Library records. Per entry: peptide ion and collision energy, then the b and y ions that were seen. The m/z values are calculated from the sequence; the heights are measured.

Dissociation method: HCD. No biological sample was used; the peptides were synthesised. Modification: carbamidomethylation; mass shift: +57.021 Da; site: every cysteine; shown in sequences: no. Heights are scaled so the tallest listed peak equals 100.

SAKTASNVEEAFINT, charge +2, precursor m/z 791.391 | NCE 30
120.066 10 y1
159.076 5 b2
234.108 100 y2
287.171 10 b3
347.193 20 y3
380.203 10 b8++
388.219 13 b4
444.725 27 b9++
459.256 19 b5
494.261 6 y4
509.246 76 b10++
544.765 42 b11++
546.288 10 b6
565.298 2 y5
618.299 6 b12++
660.331 14 b7
694.341 2 y6
759.400 27 b8
888.442 17 b9
1017.485 20 b10
1088.522 61 b11
1235.590 55 b12
1348.674 20 b13

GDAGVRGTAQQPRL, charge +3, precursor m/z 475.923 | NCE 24
173.056 20 b2
193.132 4 y3++
244.093 8 b3
301.114 3 b4
321.190 3 y5++
356.709 1 y6++
357.680 1 b8++
385.256 41 y3
393.199 3 b9++
400.183 2 b5
435.743 1 y8++
457.228 6 b10++
513.314 25 y4
513.794 11 y9++
521.257 4 b11++
563.328 14 y10++
591.839 79 y11++
627.357 100 y12++
641.373 10 y5
712.410 3 y6
714.353 4 b8
785.390 7 b9
913.449 4 b10

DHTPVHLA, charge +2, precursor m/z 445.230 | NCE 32
203.139 18 y2
253.093 100 b2
340.198 32 y3
344.164 39 b6++
354.141 38 b3
387.716 5 y7++
400.706 4 b7++
536.319 16 y5
550.262 45 b5
637.367 17 y6
687.321 16 b6

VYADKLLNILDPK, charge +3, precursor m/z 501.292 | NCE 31
147.113 7 y1
244.166 100 y2
359.193 9 y3
402.237 2 b7++
472.277 25 y4
577.298 32 b5
585.361 14 y5
690.382 72 b6
699.404 50 y6
803.466 16 b7
812.488 5 y7
917.509 22 b8
1030.593 4 b9

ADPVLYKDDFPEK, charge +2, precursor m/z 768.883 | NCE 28
147.113 6 y1
187.071 3 b2
276.155 2 y2
284.124 12 b3
373.208 20 y3
383.193 11 b4
496.277 9 b5
520.277 19 y4
577.790 11 y9++
627.324 5 y10++
635.304 8 y5
659.340 5 b6
675.851 100 y11++
733.364 4 y12++
750.330 9 y6
878.425 14 y7
902.462 3 b8
1017.489 7 b9
1041.489 34 y8
1154.573 29 y9
1164.557 6 b10
1253.641 6 y10
1350.694 4 y11

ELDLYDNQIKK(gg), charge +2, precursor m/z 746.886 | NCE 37
243.134 12 b2
261.156 53 y1
358.161 32 b3
389.251 100 y2
502.335 37 y3
744.436 16 y5
749.335 10 b6
859.463 24 y6
1022.527 23 y7
1250.638 9 y9

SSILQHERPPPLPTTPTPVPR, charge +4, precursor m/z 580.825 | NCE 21
175.071 1 b2
234.650 14 y4++
272.172 2 y2
285.174 1 y5++
288.155 2 b3
333.700 100 y6++
384.224 12 y7++
401.239 1 b4
468.293 79 y4
476.254 2 b8++
483.274 8 y9++
484.937 2 b13+++
518.619 3 b14+++
552.302 2 b15+++
569.341 10 y5
573.307 4 b10++
618.335 4 b17+++
666.393 74 y6
678.375 70 b12++
767.441 5 y7
777.425 27 b14++
827.949 81 b15++
868.489 3 y8
926.999 5 b17++
951.501 5 b8